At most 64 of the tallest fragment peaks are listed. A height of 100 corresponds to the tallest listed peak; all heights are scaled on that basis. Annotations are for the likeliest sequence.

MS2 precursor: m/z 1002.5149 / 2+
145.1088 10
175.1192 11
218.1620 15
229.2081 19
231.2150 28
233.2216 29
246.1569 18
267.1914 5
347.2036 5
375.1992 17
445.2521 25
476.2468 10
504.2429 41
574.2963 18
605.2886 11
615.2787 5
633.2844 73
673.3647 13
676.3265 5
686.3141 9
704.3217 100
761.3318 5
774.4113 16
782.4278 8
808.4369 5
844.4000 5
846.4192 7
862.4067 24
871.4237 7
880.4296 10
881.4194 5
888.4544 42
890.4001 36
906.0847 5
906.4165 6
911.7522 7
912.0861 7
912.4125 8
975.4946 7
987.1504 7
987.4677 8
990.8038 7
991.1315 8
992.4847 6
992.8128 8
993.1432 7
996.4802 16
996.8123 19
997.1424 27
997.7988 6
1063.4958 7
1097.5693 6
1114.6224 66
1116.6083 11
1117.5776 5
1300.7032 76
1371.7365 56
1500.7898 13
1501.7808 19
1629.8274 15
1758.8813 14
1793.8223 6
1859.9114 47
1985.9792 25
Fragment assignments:
704.3217: b5
1300.7032: y11
633.2844: b4
1114.6224: y10
1371.7365: y12
888.4544: y8
504.2429: b3
890.4001: b6
445.2521: y4
862.4067: a6
1501.7808: y13+i
246.1569: b1
574.2963: y5
375.1992: b2
774.4113: y7
1629.8274: y14
218.1620: a1
1758.8813: b14
673.3647: y6
1500.7898: y13
175.1192: y1
605.2886: a4
145.1088: intact tag
476.2468: a3
686.3141: b5-H2O
871.4237: y8-NH3
676.3265: a5
615.2787: b4-H2O
347.2036: a2
Peptide: (+144.10)-TEEEAWLLNTVEAQAR (prob. 99%)
Formula: C84[13C]3H138N23[15N]O30 | Calculated mass: 2003.0082 Da | Error: +3.5 ppm | Share of listed intensity explained: 66% | From protein: Protease HtpX homolog (htpX, Q5F9J4) | Neutral mass: 2003.015 Da | Order taken from the database: A13-Q14

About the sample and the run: Source organism: Neisseria gonorrhoeae. The digestion used trypsin. Acquisition was done on Q Exactive.